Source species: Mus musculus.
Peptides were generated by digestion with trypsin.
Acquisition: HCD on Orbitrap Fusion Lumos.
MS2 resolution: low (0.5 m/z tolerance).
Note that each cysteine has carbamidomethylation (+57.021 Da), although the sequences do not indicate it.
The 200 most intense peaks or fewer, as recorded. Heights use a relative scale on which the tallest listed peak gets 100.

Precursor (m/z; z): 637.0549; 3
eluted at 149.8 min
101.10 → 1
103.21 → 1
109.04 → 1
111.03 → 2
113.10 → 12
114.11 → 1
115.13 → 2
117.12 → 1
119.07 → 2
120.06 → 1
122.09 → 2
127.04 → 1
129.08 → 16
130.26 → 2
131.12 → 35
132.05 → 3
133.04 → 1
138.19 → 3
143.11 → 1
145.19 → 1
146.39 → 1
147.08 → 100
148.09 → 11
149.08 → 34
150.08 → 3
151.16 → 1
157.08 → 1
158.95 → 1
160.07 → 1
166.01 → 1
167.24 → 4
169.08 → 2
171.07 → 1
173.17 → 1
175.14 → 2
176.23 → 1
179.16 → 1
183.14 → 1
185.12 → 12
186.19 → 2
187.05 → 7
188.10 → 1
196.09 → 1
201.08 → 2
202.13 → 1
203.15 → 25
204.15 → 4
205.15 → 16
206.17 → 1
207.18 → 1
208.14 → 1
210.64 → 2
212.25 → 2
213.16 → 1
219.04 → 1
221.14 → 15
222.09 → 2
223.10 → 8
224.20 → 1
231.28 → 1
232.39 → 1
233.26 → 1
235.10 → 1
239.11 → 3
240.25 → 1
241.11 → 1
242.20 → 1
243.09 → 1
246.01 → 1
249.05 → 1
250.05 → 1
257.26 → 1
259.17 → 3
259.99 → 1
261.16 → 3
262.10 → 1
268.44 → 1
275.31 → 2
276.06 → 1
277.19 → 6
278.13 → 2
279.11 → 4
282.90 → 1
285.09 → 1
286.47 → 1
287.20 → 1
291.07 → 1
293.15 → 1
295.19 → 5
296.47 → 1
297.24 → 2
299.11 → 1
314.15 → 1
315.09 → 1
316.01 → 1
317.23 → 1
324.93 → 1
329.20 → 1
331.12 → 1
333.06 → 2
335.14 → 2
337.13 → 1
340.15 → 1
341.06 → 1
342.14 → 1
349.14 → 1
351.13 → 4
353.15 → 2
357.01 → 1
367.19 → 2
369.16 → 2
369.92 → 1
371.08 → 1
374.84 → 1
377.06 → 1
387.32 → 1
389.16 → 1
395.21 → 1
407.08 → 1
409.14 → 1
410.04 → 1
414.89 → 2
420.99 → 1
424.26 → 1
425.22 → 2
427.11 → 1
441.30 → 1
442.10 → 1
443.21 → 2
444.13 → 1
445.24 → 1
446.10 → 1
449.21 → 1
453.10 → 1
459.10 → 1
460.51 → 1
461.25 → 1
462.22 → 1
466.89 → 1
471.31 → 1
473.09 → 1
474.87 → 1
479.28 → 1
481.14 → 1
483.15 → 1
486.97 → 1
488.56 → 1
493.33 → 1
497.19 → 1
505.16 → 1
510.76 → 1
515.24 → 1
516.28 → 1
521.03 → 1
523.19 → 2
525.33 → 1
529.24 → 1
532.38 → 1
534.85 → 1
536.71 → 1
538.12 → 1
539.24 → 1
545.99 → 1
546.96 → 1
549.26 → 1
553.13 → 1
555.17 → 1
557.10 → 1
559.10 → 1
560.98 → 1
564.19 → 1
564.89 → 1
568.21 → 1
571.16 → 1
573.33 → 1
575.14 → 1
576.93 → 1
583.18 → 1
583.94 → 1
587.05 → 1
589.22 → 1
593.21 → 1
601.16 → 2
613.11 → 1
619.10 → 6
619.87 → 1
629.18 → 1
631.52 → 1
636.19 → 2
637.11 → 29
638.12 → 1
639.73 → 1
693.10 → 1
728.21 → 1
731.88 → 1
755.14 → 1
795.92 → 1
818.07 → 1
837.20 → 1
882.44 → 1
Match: LFLEQIHVLEKSLVLK - 90%
Chemical formula: C91H153N21O23
Error: -1.0 ppm
Cleavages seen: 2 of 15
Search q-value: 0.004
Observed mass: 1908.143 Da
Order taken from the database: L1-F2, L3-L15
Assignments: y1+ at 147.08; y1-H2O+ at 129.08; b2+ at 261.16